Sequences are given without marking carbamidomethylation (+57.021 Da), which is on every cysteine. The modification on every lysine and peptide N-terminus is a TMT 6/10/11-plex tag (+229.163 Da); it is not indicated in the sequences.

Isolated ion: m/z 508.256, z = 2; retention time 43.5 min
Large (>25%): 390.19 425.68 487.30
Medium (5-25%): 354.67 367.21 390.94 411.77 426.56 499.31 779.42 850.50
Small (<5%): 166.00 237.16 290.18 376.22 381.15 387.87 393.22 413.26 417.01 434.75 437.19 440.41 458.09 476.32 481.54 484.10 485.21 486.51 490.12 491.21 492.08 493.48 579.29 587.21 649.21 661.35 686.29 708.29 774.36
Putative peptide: HPDEAAF
Estimated probability: 0.98
Not ruled out: n/a
Modifications: only the fixed ones
Calculated mass: 1014.4973 Da
Bond coverage: 5 of 6
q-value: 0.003
Protein's organism: Homo sapiens
Peptide ends: one end was not made by the enzyme
Matched peaks:
mz,ion
166.00,y1
237.16,y2
290.18,y3-H2O
354.67,b4++
367.21,b1
390.19,b5++
425.68,b6++
437.19,y4
499.31,p-H2O++
579.29,b3
649.21,y6
708.29,b4
779.42,b5
850.50,b6

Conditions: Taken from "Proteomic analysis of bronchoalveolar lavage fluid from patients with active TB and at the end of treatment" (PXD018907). The sample was obtained from Homo sapiens. Exploratory study of the host proteome in bronchoalveolar lavage fluid supernatant from tuberculosis patients, comparing active pretreatment TB cases with clinically cured patients at the end of standard 6-month therapy (one of whom later relapsed). All ten patient samples were multiplexed in a single TMT 10-plex set and fractionated into 10 fractions before LC-MS. Sample details: material: bronchoalveolar lavage fluid supernatant; mixed groups: active TB pretreatment and end of treatment in one TMT set; extract: albumin and IgG depleted, C18 StageTip fractionated peptides; fraction: fraction 1. Digestion was done with trypsin. Which instrument and fragmentation? Orbitrap Fusion Lumos and CID. MS2 resolution: low (0.5 m/z tolerance).